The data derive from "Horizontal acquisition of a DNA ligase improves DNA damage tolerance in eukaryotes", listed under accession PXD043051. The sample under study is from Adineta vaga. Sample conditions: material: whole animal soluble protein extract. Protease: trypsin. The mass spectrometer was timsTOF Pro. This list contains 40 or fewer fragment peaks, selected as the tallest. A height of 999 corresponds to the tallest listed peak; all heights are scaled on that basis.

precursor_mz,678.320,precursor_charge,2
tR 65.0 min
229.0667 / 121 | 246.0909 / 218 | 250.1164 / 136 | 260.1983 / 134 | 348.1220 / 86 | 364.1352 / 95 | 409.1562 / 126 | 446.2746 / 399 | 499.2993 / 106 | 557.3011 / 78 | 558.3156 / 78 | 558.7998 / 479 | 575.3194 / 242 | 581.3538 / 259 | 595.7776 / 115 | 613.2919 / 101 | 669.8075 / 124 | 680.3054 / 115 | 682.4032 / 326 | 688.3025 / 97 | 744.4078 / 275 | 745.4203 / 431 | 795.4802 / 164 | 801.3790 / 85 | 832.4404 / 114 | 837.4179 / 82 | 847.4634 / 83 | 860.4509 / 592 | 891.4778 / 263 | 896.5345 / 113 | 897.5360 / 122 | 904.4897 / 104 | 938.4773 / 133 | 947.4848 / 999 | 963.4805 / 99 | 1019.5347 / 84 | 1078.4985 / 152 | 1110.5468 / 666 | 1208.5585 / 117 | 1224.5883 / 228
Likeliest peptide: MNYSDGIEWLK
ID confidence: confident
Chemical formula: C61H90N14O19S
Bond coverage: 8 of 10
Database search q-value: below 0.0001
Identified fragments:
947.4848  y8
1110.5468  y9
860.4509  y7
745.4203  y6
446.2746  y3
575.3194  y4
1224.5883  y10
246.0909  b2
260.1983  y2
409.1562  b3
669.8075  p-NH3²⁺
229.0667  b2-NH3